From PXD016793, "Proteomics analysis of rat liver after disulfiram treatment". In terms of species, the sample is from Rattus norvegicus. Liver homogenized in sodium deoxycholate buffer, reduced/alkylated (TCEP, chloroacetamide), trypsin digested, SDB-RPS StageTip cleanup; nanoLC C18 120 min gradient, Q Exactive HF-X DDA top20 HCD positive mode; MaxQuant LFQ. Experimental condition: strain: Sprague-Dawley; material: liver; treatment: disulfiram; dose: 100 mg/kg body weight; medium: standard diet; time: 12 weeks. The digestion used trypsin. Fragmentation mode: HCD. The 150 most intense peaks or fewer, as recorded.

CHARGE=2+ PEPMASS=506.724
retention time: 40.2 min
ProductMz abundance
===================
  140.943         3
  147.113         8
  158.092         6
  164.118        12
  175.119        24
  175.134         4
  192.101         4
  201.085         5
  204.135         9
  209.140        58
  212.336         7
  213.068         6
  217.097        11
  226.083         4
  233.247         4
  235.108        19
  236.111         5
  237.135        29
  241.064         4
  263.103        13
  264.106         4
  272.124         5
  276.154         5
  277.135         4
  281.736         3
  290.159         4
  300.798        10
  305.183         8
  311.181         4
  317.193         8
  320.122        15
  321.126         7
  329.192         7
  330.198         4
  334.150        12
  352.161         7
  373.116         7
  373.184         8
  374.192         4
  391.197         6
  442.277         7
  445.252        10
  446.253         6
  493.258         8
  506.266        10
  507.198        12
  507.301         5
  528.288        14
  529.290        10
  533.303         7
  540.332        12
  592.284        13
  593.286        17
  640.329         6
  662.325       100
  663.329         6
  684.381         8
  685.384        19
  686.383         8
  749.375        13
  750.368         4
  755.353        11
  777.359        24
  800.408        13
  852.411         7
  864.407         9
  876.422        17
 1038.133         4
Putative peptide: C[Carbamidomethyl]PDFSTTGK 0.90
PTMs: carbamidomethylation on C1; Elemental formula: C42H65N11O16S; Monoisotopic mass: 1011.4331 Da; Taxon: Rattus norvegicus; Stretches of unproven order: S5-T6
Peak identities: 147.113 (y1), 204.135 (y2), 305.183 (y3), 373.116 (b3), 493.258 (y5), 640.329 (y6), 755.353 (y7), 852.411 (y8)
Likely also present: FDGVM[Oxidation]QAAR, 2+, precursor 505.74. Ions: 175.119 (y1), 263.103 (b2), 317.193 (y3), 320.122 (b3), 445.252 (y4), 592.284 (y5)